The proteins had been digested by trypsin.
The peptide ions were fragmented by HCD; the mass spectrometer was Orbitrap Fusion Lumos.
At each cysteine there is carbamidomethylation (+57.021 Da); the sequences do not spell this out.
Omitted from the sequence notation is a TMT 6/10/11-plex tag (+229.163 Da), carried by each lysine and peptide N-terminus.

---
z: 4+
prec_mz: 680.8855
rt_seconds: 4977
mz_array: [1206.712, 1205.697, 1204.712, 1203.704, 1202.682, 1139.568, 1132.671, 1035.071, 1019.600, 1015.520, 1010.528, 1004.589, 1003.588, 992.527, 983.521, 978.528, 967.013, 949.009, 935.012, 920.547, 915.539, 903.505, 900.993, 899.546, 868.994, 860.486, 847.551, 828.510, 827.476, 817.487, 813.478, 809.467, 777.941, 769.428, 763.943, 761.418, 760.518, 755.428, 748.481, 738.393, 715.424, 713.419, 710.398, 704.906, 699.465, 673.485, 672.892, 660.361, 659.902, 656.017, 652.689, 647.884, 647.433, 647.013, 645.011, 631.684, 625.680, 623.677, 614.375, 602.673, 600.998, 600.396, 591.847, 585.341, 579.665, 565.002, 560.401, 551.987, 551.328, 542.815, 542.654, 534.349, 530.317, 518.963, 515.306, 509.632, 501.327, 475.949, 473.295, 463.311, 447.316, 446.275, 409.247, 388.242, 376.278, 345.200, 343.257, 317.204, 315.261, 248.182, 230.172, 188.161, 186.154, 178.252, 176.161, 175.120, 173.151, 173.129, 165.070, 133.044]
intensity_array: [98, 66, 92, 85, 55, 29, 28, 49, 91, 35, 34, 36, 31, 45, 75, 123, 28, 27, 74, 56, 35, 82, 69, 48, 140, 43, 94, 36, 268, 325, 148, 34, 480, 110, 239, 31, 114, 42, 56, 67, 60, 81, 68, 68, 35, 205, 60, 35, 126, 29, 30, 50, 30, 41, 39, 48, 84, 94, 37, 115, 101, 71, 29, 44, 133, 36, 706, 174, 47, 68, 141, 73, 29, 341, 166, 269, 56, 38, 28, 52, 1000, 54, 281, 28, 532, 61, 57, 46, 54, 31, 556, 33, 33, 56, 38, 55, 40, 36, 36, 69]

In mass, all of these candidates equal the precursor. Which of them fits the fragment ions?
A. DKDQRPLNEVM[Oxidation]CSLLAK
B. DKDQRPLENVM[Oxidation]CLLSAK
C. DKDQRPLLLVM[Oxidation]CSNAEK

It is A, DKDQRPLNEVM[Oxidation]CSLLAK. How many b and y ions match? 18 for A, 16 for B and 5 for C.

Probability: 99%
Annotation: Imm-C(cam) (133.044) | whole tag (230.172) | a_1 (317.204) | b_1 (345.200) | y_1 (376.278) | b_3^2+ (409.247) | y_2 (447.316) | internal-KD (473.295) | b_8^3+ (475.949) | b_9^3+ (518.963) | b_5-NH3^2+ (542.815) | b_5^2+ (551.328) | b_10^3+ (551.987) | y_3 (560.401) | b_11^3+ (600.998) | b_7-NH3^2+ (647.884) | y_4 (673.485) | b_8-NH3^2+ (704.906) | b_8^2+ (713.419) | y_5 (760.518) | b_9-NH3^2+ (769.428) | b_9^2+ (777.941) | b_3 (817.487) | b_10^2+ (827.476) | b_11^2+ (900.993) | y_6 (920.547) | y_7-CH4SO (1003.588) | y_7-CH4SO isotope (1004.589) | b_13-H2O^2+ (1015.520)
Another precursor seems to contribute: IGDVTIASK, charge 2, m/z 681.43; its peaks: y_2 (463.311) | b_3 (515.306) | y_3 (534.349) | b_4 (614.375) | y_4 (647.433) | b_5 (715.424) | y_5 (748.481) | b_6 (828.510) | y_6 (847.551) | b_7 (899.546) | y_8 (1019.600)